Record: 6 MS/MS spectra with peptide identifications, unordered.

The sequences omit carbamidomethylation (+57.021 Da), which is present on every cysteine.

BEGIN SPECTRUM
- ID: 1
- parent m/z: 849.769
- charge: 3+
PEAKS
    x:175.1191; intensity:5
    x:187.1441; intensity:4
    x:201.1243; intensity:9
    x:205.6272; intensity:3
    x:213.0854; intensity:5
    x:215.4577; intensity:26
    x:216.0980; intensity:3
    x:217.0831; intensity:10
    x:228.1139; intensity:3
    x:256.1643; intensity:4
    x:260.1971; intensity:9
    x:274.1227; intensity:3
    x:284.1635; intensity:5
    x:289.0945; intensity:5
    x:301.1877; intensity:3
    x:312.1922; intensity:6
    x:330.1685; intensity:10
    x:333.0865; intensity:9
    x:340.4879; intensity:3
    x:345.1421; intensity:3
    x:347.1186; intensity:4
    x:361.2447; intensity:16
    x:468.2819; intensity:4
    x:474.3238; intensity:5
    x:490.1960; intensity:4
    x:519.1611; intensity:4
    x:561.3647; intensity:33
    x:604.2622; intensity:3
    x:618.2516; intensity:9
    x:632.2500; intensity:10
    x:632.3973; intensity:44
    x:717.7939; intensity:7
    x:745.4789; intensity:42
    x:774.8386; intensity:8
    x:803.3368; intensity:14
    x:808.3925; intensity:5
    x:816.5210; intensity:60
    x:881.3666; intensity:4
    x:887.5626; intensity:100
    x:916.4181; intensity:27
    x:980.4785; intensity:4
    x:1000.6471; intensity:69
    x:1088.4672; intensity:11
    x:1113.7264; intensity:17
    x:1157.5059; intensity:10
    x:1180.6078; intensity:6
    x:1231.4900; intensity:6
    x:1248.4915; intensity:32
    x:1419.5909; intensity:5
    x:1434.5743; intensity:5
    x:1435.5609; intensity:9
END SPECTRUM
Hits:
- TDICQGQLGDCWLLAAIASLTLK (prob. 0.99)
Fragment assignments: y9 887.5626 | y10 1000.6471 | y8 816.5210 | y6 632.3973 | y7 745.4789 | y5 561.3647 | b11 1248.4915 | b8 916.4181 | y11 1113.7264 | y3 361.2447 | b7 803.3368 | b10 1088.4672 | b2 217.0831 | b3 330.1685 | int. GDC 333.0865 | b5 618.2516 | y2 260.1971 | int. SL 201.1243 | b11-NH3 1231.4900 | int. CQ 289.0945 | y4 474.3238 | b12 1434.5743 | int. LAA 256.1643 | int. CW 347.1186 | b4 490.1960 | int. IC 274.1227

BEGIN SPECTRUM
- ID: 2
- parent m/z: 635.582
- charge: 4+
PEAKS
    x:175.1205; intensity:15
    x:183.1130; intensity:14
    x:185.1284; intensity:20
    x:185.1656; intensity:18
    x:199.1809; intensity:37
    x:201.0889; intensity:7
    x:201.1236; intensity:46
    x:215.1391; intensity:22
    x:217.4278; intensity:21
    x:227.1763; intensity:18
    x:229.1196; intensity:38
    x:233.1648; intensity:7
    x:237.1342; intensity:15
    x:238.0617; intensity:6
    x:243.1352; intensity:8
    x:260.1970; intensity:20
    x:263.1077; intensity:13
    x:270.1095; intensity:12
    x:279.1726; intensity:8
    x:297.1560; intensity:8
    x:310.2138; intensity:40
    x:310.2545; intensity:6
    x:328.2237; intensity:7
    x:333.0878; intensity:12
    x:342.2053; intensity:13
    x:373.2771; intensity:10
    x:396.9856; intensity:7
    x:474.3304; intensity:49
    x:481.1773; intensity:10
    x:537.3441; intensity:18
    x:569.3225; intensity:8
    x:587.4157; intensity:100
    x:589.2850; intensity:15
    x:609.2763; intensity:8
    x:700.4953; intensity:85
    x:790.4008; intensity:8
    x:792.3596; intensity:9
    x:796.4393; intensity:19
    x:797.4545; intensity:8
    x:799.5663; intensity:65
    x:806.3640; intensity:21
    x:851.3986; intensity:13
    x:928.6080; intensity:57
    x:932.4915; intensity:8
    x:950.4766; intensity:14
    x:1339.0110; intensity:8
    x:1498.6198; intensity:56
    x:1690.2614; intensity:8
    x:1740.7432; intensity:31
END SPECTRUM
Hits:
- DNHNKLEVESCDGLEVILTLLK (prob. 0.99)
Fragment assignments: y5 587.4157 | y6 700.4953 | y7 799.5663 | y8 928.6080 | b13 1498.6198 | y4 474.3304 | int. EV-CO 201.1236 | int. ILT-H2O 310.2138 | int. EV 229.1196 | int. IL-CO 199.1809 | b15 1740.7432 | int. LT 215.1391 | b14++ 806.3640 | y2 260.1970 | int. IL 227.1763 | b8 950.4766 | b7 851.3986 | int. LEV 342.2053 | int. CDG 333.0878 | b4 481.1773 | y3 373.2771 | int. LE 243.1352 | b5 609.2763 | int. ILT 328.2237

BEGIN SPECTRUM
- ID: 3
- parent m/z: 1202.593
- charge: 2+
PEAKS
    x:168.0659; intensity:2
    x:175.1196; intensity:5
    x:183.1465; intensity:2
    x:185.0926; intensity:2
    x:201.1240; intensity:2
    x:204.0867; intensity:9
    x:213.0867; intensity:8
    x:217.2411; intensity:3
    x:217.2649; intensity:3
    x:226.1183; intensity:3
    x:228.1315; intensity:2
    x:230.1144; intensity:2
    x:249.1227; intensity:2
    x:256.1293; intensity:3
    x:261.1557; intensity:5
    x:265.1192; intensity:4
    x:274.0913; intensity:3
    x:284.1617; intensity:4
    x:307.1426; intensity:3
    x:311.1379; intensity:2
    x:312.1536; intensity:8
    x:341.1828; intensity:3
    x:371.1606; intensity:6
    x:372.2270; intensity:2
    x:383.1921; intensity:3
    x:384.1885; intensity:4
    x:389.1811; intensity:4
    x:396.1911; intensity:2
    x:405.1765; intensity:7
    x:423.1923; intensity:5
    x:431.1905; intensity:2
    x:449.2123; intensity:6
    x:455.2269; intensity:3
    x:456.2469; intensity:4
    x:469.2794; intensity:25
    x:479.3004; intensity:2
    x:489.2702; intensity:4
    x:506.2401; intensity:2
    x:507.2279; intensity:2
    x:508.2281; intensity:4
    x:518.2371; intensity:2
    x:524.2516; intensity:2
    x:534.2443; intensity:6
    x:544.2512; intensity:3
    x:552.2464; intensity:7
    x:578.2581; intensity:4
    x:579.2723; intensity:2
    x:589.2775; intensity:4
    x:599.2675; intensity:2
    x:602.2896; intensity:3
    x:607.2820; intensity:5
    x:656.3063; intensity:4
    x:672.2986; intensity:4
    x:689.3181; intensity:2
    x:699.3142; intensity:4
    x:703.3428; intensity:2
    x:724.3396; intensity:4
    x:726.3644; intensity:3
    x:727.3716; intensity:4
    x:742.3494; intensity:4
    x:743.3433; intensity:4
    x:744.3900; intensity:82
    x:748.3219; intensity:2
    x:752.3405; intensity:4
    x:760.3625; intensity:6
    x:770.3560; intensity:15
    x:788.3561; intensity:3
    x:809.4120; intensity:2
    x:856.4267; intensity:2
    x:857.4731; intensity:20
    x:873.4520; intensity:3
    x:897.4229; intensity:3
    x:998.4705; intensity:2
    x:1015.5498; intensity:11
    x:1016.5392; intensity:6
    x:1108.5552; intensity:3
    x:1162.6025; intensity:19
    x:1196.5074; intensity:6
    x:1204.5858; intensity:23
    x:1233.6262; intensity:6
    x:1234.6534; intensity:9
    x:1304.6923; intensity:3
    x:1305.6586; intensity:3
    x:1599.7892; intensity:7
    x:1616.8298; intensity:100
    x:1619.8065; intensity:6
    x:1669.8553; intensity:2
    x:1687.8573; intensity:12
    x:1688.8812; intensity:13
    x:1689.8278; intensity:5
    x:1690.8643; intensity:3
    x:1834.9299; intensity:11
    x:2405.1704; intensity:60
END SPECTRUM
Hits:
- GTYTFFAPTNAAFSALPSADLNK (prob. 0.99)
Fragment assignments: y16 1616.8298 | y7 744.3900 | y8 857.4731 | y11 1162.6025 | b7-H2O 770.3560 | y17 1687.8573 | y10 1015.5498 | y18 1834.9299 | b5-H2O 552.2464 | y16-NH3 1599.7892 | b4-H2O 405.1765 | a7 760.3625 | y12 1233.6262 | b4 423.1923 | y2 261.1557 | int. APTN 384.1885 | b6-H2O 699.3142 | int. TY 265.1192 | y7-NH3 727.3716 | y4 489.2702 | int. PTNAAF 602.2896 | int. PTNAA 455.2269 | b7 788.3561 | y13 1304.6923 | int. PSA 256.1293 | y7-H2O 726.3644 | y17-H2O 1669.8553 | int. TFF 396.1911 | int. TF 249.1227 | int. PS 185.0926

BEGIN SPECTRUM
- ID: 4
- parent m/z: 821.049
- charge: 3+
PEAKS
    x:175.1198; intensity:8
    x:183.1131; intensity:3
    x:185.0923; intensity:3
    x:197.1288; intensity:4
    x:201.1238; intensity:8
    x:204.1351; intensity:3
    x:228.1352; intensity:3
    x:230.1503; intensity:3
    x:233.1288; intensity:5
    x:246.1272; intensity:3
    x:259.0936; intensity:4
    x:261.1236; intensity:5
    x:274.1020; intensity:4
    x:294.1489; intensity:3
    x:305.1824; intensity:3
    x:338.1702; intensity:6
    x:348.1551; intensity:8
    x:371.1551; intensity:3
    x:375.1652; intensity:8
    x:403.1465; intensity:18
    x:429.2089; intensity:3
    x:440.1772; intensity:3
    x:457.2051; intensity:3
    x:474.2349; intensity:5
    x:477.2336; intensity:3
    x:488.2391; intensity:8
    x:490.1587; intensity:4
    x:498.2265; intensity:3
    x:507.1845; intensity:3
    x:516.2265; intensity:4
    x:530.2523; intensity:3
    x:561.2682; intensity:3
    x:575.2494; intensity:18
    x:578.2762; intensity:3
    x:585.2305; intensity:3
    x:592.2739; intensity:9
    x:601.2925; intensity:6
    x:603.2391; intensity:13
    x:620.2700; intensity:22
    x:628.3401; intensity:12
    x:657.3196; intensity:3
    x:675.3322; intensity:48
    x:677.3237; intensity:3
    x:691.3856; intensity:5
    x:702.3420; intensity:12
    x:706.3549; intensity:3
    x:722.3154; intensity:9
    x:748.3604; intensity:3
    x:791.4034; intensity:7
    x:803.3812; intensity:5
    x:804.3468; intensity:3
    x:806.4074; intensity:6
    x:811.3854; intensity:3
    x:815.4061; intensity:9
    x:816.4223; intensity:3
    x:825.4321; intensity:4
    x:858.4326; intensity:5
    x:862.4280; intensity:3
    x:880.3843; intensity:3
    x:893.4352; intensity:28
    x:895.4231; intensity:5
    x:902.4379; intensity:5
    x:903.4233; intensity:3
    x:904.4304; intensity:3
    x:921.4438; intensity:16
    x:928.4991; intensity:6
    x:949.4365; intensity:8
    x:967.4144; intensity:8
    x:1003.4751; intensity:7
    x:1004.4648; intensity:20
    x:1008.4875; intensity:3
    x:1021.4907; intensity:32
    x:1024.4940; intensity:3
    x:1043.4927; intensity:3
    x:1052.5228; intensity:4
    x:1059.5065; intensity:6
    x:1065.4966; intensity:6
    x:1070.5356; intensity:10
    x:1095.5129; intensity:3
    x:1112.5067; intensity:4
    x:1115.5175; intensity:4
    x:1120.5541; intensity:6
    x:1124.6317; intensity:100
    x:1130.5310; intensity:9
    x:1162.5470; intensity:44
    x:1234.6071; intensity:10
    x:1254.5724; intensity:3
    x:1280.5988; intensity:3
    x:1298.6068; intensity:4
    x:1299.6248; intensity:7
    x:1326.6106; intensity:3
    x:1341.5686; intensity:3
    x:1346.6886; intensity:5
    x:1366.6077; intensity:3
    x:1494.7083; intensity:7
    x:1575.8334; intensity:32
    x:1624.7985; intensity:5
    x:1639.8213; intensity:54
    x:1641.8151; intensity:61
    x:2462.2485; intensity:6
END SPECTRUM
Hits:
- YGGDNIPYSPYNVQAFPTGDASK (prob. 0.99)
Fragment assignments: y7 675.3322 | y10 1021.4907 | y9 893.4352 | b6 620.2700 | y10-NH3 1004.4648 | y17++ 921.4438 | b6-NH3 603.2391 | y12 1234.6071 | a6 592.2739 | int. PYSPYN 722.3154 | int. PYN 375.1652 | b9 967.4144 | int. PYS 348.1551 | y14 1494.7083 | y10-H2O 1003.4751 | y7++ 338.1702 | y11 1120.5541 | int. PYNV 474.2349 | y21-NH3++ 1112.5067 | b5-NH3 490.1587 | int. TGD 274.1020 | y3 305.1824 | int. PTGD 371.1551 | y7-H2O 657.3196 | b8 880.3843 | b5 507.1845 | y5 477.2336 | y6 578.2762 | b12 1341.5686

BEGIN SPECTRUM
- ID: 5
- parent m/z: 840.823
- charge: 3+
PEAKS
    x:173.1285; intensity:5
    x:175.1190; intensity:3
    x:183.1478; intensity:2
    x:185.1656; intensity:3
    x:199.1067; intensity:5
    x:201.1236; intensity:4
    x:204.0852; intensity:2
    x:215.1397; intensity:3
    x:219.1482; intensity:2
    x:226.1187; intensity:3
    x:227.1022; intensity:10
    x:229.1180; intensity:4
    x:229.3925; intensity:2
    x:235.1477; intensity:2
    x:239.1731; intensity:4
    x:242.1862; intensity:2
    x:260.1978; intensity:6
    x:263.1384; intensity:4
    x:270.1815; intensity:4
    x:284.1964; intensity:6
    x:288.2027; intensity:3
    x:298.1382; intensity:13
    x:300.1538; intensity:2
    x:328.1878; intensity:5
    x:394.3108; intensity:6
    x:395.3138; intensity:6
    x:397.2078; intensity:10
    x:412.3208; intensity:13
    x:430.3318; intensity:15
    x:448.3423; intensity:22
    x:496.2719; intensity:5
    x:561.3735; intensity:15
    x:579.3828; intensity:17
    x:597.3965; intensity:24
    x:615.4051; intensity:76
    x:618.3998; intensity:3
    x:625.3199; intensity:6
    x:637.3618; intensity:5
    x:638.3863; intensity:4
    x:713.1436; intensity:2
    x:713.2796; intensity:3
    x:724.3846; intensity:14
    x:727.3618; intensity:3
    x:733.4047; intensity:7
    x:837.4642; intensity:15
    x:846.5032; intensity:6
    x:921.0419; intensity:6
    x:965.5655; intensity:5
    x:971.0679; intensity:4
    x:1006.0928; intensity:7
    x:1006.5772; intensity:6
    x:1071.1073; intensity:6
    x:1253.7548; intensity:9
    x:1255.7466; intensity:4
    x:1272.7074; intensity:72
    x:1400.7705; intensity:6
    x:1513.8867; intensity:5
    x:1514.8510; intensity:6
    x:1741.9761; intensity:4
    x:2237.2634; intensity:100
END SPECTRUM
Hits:
- AVIPEAVVEVLKPETVISESAVIK (prob. 0.90)
Fragment assignments: y21 2237.2634 | y12 1272.7074 | int. PEA 298.1382 | int. PEAV 397.2078 | y19++ 1006.0928 | y7 733.4047 | y2 260.1978 | b3 284.1964 | y8 846.5032 | int. PEAVVE 625.3199 | y17++ 921.0419 | y14 1513.8867 | int. VVE 328.1878 | y16 1741.9761 | int. AVV 270.1815 | int. EAV 300.1538 | y2-H2O 242.1862

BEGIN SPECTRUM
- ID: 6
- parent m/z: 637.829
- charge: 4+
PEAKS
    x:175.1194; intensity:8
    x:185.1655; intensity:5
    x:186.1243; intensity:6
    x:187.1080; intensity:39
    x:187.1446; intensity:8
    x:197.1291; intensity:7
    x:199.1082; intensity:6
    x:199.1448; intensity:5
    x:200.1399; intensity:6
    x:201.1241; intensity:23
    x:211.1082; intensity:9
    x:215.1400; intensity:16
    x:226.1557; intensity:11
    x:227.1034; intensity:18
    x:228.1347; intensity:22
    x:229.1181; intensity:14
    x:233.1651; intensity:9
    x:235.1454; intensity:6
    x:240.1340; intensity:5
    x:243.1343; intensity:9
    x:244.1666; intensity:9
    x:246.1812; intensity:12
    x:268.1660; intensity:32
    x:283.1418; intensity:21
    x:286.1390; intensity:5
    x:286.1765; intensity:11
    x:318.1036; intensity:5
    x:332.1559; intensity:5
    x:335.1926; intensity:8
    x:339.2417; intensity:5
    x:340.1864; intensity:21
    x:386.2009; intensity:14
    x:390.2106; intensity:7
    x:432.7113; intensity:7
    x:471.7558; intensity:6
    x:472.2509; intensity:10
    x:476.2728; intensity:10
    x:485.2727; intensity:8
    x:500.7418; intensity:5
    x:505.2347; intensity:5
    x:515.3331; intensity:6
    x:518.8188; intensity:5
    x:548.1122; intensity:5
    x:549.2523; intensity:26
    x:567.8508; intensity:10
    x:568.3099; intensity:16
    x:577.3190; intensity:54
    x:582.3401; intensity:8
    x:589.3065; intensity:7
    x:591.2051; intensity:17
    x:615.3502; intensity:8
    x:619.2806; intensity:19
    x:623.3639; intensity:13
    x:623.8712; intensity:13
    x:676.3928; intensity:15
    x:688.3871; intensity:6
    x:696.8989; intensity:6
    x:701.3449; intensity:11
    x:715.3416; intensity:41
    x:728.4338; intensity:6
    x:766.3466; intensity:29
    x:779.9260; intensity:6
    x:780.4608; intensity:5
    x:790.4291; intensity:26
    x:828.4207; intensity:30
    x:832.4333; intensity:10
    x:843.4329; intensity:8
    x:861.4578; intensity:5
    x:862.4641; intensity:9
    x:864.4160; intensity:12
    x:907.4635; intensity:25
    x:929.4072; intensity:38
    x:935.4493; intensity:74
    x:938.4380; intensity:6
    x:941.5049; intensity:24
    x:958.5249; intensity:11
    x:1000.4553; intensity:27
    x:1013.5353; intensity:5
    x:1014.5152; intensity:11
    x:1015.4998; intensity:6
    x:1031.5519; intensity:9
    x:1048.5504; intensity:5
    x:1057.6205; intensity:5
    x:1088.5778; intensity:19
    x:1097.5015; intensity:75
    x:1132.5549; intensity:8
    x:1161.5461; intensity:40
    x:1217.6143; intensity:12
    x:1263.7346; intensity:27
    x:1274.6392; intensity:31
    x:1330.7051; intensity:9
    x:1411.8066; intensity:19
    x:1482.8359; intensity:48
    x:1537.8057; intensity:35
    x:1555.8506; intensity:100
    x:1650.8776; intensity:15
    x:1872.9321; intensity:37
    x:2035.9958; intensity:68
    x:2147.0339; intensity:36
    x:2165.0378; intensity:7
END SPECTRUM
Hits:
- VSVVQYSDDPKLEFLLNEHSTK (prob. 0.99)
Fragment assignments: y13 1555.8506 | y17 2035.9958 | y6 715.3416 | b2 187.1080 | y16 1872.9321 | y18-NH3 2147.0339 | b3-H2O 268.1660 | y7 828.4207 | y8 941.5049 | y9 1088.5778 | y10 1217.6143 | b3 286.1765 | y4 472.2509 | y11 1330.7051 | int. PKLEF 615.3502 | y3 335.1926 | int. PKLEFL 728.4338 | int. PKL 339.2417

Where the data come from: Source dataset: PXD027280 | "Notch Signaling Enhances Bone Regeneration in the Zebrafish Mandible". The material is from Danio rerio. The study asks how Notch signaling affects bone regeneration after mandibular injury in zebrafish, using pharmacological Notch inhibition and conditional transgenic Notch stimulation. Proteomics of the regenerating mandible tissue was used to examine how Notch shapes the metabolic landscape of the callus. Homogenized mandible tissue protein (200 µg) digested by FASP with LysC and trypsin, C18 desalted; nanoUPLC 180 min reversed-phase gradient on Q Exactive HF, positive ESI, Top15 data-dependent HCD. enzyme=trypsin. These spectra were measured on Q Exactive HF. Fragments with a clear isotope pattern were recalculated as singly charged ions.